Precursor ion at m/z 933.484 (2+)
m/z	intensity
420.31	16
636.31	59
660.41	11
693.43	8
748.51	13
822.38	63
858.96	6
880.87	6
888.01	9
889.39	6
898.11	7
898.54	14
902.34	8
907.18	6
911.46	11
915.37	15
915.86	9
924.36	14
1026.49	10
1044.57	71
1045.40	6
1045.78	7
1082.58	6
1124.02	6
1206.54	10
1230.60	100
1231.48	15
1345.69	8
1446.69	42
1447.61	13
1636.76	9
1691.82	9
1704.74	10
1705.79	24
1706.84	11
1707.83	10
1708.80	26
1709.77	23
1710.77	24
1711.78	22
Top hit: [TMTpro]-DTDGEPSTVC[Carbamidomethyl]LLVR (high)
Modified residues: a TMTpro tag on the N-terminus and carbamidomethylation on C10
Calculated monoisotopic mass: 1864.9525 Da
Share of listed intensity explained: 61%
Species: Streptomyces formicae
Neutral mass: 1864.953 Da
Order taken from the database: P6-V9, C10-V13
Matched peaks:
m/z 1230.60: y11
m/z 1044.57: y9
m/z 822.38: b5
m/z 636.31: b3
m/z 1446.69: y13
m/z 420.31: b1
m/z 1231.48: y11 13C
m/z 924.36: parent-H2O^2+
m/z 1447.61: y13 13C
m/z 660.41: y5
m/z 1026.49: y9-H2O
m/z 1206.54: b9
m/z 1691.82: b13
m/z 1345.69: y12
m/z 693.43: b4
m/z 1045.40: y9 13C

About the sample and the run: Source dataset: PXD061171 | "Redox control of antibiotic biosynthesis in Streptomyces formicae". The specimen is from Streptomyces formicae. Experimental condition: material: whole-cell biomass; medium: SFM agar; time: 5 days growth. Protein cleavage by trypsin. MS instrument: Orbitrap Eclipse | fragmentation: CID. Fragment m/z values are accurate only to about 0.5.